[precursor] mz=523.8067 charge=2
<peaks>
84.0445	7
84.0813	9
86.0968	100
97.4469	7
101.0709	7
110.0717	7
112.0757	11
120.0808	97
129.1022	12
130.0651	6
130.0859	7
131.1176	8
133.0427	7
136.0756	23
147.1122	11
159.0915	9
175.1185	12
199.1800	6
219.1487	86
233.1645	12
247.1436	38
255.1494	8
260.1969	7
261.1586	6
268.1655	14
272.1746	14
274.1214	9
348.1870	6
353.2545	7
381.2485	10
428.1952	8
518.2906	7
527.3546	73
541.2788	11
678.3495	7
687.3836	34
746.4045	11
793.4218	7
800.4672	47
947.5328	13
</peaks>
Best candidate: VFLC[Carbamidomethyl]PGLLK [high]
PTMs: carbamidomethylation on C4; Elemental formula: C50H83N11O11S; Calculated monoisotopic mass: 1045.5994 Da; Precursor error: -0.6 ppm; Share of listed intensity explained: 77%; Protein: Adhesion G protein-coupled receptor L3 (Adgrl3, Q80TS3); Protein positions: 200-208; Protein's organism: Mus musculus; Neutral mass: 1045.599 Da; Order taken from the database: P5-L7
Annotated peaks: y1 (147.1122), y2 (260.1969), y5 (527.3546), y6 (687.3836), y7 (800.4672), y8 (947.5328), b2 (247.1436), y1-H2O (129.1022), y1-NH3 (130.0859), a2 (219.1487), internal FL-CO (233.1645), internal FL (261.1586), internal PGL (268.1655), internal LC[Carbamidomethyl] (274.1214), internal PGLL (381.2485), internal LC[Carbamidomethyl]PG (428.1952), imm(K-NH3) (84.0813), imm(L/I) (86.0968), imm(F) (120.0808), imm(C(cam)) (133.0427)

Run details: Source species: Mus musculus. The sample: material: whole brain lysate immunoprecipitate; treatment: anti-Gαo IP, GDP; dose: 100 µM nucleotide; extract: gel plug in-gel tryptic digest. For digestion, trypsin was used. MS instrument: Q Exactive Plus | fragmentation: HCD.